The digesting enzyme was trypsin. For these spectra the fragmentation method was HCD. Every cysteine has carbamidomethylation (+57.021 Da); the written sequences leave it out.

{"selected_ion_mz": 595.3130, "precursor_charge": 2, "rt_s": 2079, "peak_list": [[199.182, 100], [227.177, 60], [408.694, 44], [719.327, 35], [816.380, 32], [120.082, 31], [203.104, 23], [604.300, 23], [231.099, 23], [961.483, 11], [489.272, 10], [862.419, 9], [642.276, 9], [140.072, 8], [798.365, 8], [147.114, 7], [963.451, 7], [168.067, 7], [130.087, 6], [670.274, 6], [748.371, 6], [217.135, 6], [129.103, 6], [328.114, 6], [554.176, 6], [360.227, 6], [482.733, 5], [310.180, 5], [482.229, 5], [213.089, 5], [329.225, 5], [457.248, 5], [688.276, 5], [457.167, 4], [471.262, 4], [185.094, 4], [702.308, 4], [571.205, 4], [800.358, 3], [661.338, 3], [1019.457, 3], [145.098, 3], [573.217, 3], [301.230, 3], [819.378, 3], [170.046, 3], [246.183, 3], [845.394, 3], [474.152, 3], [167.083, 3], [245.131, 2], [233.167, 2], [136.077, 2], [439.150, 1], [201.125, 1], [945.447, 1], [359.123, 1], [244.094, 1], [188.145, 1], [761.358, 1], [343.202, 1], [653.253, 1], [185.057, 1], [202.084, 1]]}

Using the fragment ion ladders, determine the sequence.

The precursor ion at m/z 595.3130 carries charge 2+, so its neutral mass is 1188.611 Da.

y ladder, starting at 19.018 for water plus a proton, read from the C-terminus:
y1 147.114: +128.096 = K
y2 246.183: +99.069 = V
y3 360.227: +114.044 = N
y4 489.272: +129.045 = E
y5 604.300: +115.028 = D
y6 719.327: +115.027 = maybe D
y7 816.380: +97.053 = P
y8 963.451: +147.071 = F
MH+ - last y ion: 226.17 = maybe L/I + L/I

What the steps support is <gap 226.17>FP<gap 115.027>DENVK; they leave the rest open.

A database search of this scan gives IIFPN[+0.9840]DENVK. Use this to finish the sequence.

Gap 226.17 -> II (226.168)
Gap 115.027 -> N[+0.9840] (115.027)
Peptide mass: 1188.603 Da (calculated).

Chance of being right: 99%
Explained peaks:
120.082 → F immonium
129.103 → y1-18
130.087 → y1-17
147.114 → y1
185.094 → internal PN[+0.9840]-28
199.182 → a2
213.089 → internal PN[+0.9840]
217.135 → internal FP-28
227.177 → b2
244.094 → internal EN
245.131 → internal FP
246.183 → y2
328.114 → internal PN[+0.9840]D
343.202 → y3-17
359.123 → internal DEN
360.227 → y3
408.694 → y7^2+
471.262 → y4-18
474.152 → internal N[+0.9840]DEN
482.229 → y8^2+
482.733 → y8^2+ isotope
489.272 → y4
571.205 → internal PN[+0.9840]DEN
604.300 → y5
670.274 → internal PN[+0.9840]DENV
719.327 → y6
798.365 → y7-18
816.380 → y7
945.447 → y8-18
963.451 → y8